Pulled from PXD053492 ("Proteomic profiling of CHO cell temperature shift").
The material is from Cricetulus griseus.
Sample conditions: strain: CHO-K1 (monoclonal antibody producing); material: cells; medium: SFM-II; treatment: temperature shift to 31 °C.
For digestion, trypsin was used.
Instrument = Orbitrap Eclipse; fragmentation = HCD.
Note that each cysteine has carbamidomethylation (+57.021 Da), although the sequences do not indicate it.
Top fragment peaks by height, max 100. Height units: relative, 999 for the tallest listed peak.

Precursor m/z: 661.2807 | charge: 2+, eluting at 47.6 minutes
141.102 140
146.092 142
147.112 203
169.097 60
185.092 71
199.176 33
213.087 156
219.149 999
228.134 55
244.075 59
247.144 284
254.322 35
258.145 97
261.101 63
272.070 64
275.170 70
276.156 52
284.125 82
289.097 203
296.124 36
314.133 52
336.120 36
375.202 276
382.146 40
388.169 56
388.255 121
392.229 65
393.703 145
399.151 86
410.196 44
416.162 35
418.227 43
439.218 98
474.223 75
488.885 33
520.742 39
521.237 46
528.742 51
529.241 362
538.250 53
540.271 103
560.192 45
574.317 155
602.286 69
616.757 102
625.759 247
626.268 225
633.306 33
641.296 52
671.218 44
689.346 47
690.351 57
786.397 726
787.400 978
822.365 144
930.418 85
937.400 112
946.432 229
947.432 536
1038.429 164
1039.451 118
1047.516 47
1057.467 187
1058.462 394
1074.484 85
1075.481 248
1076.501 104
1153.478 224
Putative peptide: APDTDGYYYEK
Conf.: 0.99
Molecular formula: C60H80N12O22
Monoisotopic mass: 1320.5510 Da
Error: -3.1 ppm
Explained intensity: 18%
Backbone bonds with an ion: 9 of 10
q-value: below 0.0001
Measured neutral mass: 1320.547 Da
Residues whose order the peaks leave open: G6-Y7
Marked peaks:
- 147.112: y(1)
- 276.156: y(2)
- 439.218: y(3)
- 602.286: y(4)
- 822.365: y(6)
- 937.400: y(7)
- 1038.429: y(8)
- 1153.478: y(9)
- 625.759: y(10) 2+
- 169.097: b(2)
- 284.125: b(3)
- 258.145: y(2)-H2O
- 616.757: y(10)-H2O 2+
- 141.102: a(2)
Likely also present: FVQCPDGELQK (2+), giving b(2) 247.144, y(2) 275.170, b(3) 375.202, y(3) 388.255, y(5) 574.317, y(6) 689.346, y(7) 786.397, y(8) 946.432, y(9) 1074.484